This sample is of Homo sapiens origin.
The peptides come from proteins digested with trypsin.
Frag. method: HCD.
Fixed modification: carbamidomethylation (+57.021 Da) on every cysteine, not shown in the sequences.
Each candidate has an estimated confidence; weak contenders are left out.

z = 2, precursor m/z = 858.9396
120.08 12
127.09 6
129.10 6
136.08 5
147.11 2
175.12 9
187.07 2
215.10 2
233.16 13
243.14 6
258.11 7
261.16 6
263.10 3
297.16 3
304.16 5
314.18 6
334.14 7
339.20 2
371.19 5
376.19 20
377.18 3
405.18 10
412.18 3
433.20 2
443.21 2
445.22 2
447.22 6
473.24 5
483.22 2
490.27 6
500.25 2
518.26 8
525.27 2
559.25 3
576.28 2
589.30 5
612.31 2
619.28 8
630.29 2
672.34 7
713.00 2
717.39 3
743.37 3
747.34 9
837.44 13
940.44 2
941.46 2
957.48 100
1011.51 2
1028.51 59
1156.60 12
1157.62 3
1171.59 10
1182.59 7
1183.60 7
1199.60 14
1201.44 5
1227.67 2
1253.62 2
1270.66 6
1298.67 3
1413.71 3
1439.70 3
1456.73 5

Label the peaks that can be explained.
957.48 → y7
1028.51 → y8
376.19 → b3
1199.60 → y9
233.16 → a2
120.08 → imm. F
405.18 → FDAA internal
747.34 → y5
175.12 → y1
518.26 → b5
619.28 → y4
258.11 → DAA internal
334.14 → FDA internal
1183.60 → y9-NH3 M+1
1182.59 → y9-NH3
672.34 → b6-NH3
261.16 → b2
1270.66 → y10
243.14 → AK(carb) internal
490.27 → a5
447.22 → b4
314.18 → AAK(carb) internal
304.16 → y2
1456.73 → y12
263.10 → FD internal
743.37 → b7-NH3
1439.70 → y12-NH3
1413.71 → b12
1253.62 → y10-NH3
187.07 → DA internal
500.25 → b5-H2O
339.20 → PIQ internal
940.44 → y7-NH3
433.20 → y3

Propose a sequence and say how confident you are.
IFDAAK(carb)APIQWEER, 99%

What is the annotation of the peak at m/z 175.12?
The peak at m/z 175.12 is assigned to y1, which represents the last residue (R), charge 1+.

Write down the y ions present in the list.
y1, y2, y3, y4, y5, y7, y8, y9, y10 and y12.